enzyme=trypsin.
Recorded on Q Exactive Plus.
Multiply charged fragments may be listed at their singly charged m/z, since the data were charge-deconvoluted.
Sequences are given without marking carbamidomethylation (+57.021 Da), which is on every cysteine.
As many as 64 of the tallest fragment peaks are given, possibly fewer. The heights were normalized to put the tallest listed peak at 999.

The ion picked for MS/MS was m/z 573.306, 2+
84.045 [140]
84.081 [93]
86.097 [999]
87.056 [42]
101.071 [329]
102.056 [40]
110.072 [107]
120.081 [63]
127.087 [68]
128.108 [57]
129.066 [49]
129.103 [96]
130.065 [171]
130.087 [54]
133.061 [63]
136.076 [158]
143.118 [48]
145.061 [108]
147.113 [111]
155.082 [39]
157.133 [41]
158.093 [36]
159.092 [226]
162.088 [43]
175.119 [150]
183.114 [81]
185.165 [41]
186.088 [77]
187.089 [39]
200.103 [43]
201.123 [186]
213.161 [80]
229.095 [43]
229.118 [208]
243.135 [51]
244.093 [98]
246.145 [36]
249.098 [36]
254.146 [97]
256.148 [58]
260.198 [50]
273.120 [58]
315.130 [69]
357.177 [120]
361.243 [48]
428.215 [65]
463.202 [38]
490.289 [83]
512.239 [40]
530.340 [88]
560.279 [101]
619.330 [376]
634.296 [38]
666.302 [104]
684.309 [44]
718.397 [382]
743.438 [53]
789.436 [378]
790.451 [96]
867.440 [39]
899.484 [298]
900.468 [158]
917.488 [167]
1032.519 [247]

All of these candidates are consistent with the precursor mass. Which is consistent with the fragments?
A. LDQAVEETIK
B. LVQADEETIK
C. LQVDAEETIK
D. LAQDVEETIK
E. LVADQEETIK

A, which is LDQAVEETIK.

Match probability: 99%
Assigned peaks: 84.045 is Imm-E-H2O, 84.081 is Imm-K-NH3, 86.097 is Imm-L/I, 101.071 is Imm-Q, 102.056 is Imm-E, 129.103 is y(1)-H2O, 130.087 is y(1)-NH3, 147.113 is y(1), 200.103 is int QA, 201.123 is a(2), 229.118 is b(2), 244.093 is int DQ, 260.198 is y(2), 315.130 is int DQA, 357.177 is b(3), 361.243 is y(3), 428.215 is b(4), 490.289 is y(4), 619.330 is y(5), 718.397 is y(6), 789.436 is y(7), 899.484 is y(8)-H2O, 900.468 is y(8)-NH3, 917.488 is y(8), 1032.519 is y(9)